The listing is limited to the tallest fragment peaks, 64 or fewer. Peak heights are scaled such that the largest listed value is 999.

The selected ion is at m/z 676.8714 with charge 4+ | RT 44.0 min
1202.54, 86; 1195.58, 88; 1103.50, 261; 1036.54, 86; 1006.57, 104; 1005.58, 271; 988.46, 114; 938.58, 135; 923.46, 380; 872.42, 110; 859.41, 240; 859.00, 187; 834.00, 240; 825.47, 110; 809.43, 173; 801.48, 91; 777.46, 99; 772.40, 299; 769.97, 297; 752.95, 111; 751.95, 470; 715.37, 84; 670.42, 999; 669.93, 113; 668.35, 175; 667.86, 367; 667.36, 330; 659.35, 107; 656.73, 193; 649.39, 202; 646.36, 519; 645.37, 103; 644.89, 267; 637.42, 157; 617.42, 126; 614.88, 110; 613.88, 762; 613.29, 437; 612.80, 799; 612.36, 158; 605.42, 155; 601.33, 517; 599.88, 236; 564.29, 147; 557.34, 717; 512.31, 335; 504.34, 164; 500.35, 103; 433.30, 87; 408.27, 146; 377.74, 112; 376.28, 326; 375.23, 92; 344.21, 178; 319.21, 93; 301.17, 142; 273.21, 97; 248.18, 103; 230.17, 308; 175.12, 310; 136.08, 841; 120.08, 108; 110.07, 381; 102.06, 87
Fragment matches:
175.12	y1
375.23	y3
601.33	y5
301.17	y5 2+
715.37	y6
772.40	y7
859.41	y8
988.46	y9
1103.50	y10
408.27	b3 2+
557.34	b6 2+
613.88	b7 2+
670.42	b8 2+
751.95	b9 2+
801.48	b10 2+
859.00	b11 2+
102.06	immonium E
136.08	immonium Y
230.17	tag ion
Candidate sequences:
1) (+229.16)-DLK(+229.16)PSNILYVDESGNPESIR: 0.99
Mods: a TMT 6/10/11-plex tag on the N-terminus and a TMT 6/10/11-plex tag on K3
Monoisotopic mass: 2703.4485 Da
Protein match: Ribosomal protein S6 kinase (Rps6ka3, A0A8I6AR08)
Location: 551-570

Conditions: organism=Rattus norvegicus. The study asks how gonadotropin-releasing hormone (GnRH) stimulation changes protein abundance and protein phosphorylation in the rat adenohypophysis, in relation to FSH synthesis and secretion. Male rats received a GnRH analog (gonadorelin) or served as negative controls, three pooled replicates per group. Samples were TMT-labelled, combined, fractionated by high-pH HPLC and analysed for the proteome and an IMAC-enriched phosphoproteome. The sample: material: adenohypophysis; multiplexed conditions: negative control and GnRH (gonadorelin) treated. enzyme=trypsin. Spectra from Q Exactive HF, fragmentation method HCD.